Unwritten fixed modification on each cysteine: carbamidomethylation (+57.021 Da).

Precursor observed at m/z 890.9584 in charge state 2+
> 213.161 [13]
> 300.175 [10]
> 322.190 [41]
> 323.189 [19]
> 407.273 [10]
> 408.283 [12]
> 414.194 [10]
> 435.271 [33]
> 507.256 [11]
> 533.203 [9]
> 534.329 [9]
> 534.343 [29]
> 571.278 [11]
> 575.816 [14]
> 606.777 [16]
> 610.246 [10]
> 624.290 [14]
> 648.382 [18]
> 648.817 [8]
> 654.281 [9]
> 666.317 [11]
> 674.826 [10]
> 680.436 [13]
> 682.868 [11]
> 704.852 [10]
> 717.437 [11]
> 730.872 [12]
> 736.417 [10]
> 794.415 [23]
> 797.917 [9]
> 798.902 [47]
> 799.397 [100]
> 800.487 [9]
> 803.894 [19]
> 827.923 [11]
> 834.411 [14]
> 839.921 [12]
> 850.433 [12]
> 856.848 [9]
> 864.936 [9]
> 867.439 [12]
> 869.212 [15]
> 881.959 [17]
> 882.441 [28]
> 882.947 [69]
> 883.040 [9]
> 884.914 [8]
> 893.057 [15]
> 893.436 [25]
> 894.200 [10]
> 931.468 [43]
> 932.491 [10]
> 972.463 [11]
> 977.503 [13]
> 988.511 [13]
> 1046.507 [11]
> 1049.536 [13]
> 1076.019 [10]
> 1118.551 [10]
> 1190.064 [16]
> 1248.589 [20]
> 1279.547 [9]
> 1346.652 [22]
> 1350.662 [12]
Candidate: no peptide assigned

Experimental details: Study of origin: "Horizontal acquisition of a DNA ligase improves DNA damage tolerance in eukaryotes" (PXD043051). The biological source of the sample is Adineta vaga. Experimental condition: material: whole animal soluble protein extract. The enzyme used for digestion was trypsin. Spectra were acquired on timsTOF Pro.